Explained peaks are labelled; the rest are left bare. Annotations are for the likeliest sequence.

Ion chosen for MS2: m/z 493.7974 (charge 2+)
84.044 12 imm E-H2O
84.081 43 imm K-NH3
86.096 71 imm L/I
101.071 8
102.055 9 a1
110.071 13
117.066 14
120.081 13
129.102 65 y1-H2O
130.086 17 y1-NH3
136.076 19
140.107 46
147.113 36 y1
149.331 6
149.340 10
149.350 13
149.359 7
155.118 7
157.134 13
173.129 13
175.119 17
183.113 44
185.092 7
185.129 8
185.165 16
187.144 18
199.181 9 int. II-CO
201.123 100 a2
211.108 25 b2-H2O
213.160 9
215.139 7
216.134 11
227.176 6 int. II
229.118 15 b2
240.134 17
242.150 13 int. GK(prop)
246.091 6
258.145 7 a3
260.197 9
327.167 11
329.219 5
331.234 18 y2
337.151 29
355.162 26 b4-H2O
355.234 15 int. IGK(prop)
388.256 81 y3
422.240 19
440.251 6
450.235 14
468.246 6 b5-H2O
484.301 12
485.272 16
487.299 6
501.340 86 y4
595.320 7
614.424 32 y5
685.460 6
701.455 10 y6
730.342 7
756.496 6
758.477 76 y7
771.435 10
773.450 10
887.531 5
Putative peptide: EVGSIIGK(prop)K (probable, 90%)
Theoretical neutral mass: 985.5808 Da
Precursor mass error: -0.6 ppm
Matched intensity: 60%
Cleavages seen: 7 of 8
Observed mass: 985.580 Da

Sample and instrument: The study covers Escherichia coli and Homo sapiens. Recorded for this sample: strain: A549; material: cells; treatment: no fixation; dose: 1 mM labeling reagent; time: 30 min labeling; medium: Ham's F-12K with 10% FBS. Digested with trypsin. Measured on Orbitrap Eclipse (HCD).